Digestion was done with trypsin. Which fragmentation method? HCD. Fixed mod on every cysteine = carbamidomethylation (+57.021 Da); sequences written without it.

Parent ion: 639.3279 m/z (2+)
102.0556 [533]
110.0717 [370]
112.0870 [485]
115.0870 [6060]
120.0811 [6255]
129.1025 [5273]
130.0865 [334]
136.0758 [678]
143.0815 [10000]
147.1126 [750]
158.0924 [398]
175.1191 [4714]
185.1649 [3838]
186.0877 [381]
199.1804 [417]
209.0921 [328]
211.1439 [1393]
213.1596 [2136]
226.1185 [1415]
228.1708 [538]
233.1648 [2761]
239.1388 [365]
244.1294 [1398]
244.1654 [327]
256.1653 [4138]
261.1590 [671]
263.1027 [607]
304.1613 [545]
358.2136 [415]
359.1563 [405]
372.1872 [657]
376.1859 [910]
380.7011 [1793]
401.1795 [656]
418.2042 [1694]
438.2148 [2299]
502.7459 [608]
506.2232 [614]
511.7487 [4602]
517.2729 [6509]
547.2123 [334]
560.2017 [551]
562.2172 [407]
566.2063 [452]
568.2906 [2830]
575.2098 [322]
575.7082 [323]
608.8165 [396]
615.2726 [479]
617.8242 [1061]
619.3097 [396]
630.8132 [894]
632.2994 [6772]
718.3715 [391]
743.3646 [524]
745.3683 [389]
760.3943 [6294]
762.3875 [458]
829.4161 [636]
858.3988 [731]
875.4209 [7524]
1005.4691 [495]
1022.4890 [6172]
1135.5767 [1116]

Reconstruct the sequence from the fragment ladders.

The precursor ion (m/z 639.3279, charge 2+) has a neutral mass of 1276.641 Da.

y-ion series, C-terminus onward, starting at 19.018 (water plus a proton):
y1 175.1191: +156.1013 = R
y2 304.1613: +129.0422 = E
y3 418.2042: +114.0429 = N
y4 517.2729: +99.0687 = V
y5 632.2994: +115.0265 = D
y6 760.3943: +128.0949 = K
y7 875.4209: +115.0266 = D
y8 1022.4890: +147.0681 = F
y9 1135.5767: +113.0877 = L/I
How far from the last y ion to MH+? 142.07 = a gap consistent with A + A

b-ion series, N-terminus onward, starting at 1.007 (a proton):
b ion 143.0815: +142.0742 = a gap consistent with A + A
b ion 256.1653: +113.0838 = L/I

Putting the steps together: [142.0742 Da]LFDKDVNER. This is not a full sequence. L stands for leucine or isoleucine, which have the same mass.

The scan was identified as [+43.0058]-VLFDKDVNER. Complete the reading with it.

- [+43.0058]-V: calculated 142.074, observed 142.0742
The peptide's calculated mass is 1276.641 Da.

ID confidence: firm
Fragment matches: 175.1191 -> y1, 304.1613 -> y2, 418.2042 -> y3, 517.2729 -> y4, 632.2994 -> y5, 760.3943 -> y6, 380.7011 -> y6^2, 875.4209 -> y7, 438.2148 -> y7^2, 1022.4890 -> y8, 511.7487 -> y8^2, 1135.5767 -> y9, 568.2906 -> y9^2, 143.0815 -> b1, 256.1653 -> b2, 158.0924 -> y1-NH3, 401.1795 -> y3-NH3, 615.2726 -> y5-NH3, 858.3988 -> y7-NH3, 1005.4691 -> y8-NH3, 502.7459 -> y8-H2O^2, 743.3646 -> b6-H2O, 372.1872 -> b6-H2O^2, 115.0870 -> a1, 228.1708 -> a2, 630.8132 -> precursor-NH3^2, 233.1648 -> internal-LF-CO, 244.1294 -> internal-DK, 261.1590 -> internal-LF, 263.1027 -> internal-FD, 359.1563 -> internal-DKD, 376.1859 -> internal-LFD, 506.2232 -> internal-FDKD, 102.0556 -> imm. E, 112.0870 -> imm. R-NH3, 120.0811 -> imm. F